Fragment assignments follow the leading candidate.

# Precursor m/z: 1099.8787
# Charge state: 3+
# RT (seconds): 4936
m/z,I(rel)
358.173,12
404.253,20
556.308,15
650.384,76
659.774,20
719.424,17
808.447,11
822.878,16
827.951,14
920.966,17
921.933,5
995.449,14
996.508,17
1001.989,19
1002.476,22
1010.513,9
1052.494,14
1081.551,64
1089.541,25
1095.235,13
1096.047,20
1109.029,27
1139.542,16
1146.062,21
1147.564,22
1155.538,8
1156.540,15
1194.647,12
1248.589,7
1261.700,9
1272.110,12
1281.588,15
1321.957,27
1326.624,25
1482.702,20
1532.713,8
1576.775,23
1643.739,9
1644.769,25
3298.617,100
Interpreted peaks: 404.253 y4, 650.384 y6, 808.447 y8, 1010.513 y10, 1081.551 y11, 1194.647 y12, 827.951 y16 2+, 1139.542 b11, 1643.739 b16, 1001.989 b19 2+, 1052.494 b20 2+, 1109.029 b21 2+, 1272.110 b25-H2O 2+, 1482.702 b29-NH3 2+, 358.173 int SGVN
Interpretation: DMNAGSVHTLIM(+15.99)SGVNPVYTLADSASFVSGLK
Posterior probability: 45%
Other candidates: DM(+15.99)NAGSVHTLIMSGVNPVYTLADSASFVSGLK [40%]
Taxon: Flavobacterium johnsoniae
Precursor neutral mass: 3296.614 Da

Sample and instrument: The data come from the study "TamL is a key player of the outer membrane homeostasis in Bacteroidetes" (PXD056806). The sample is from Flavobacterium johnsoniae. Sample details: medium: CYE medium. Digestion protease: trypsin. Analysis was carried out on timsTOF Pro.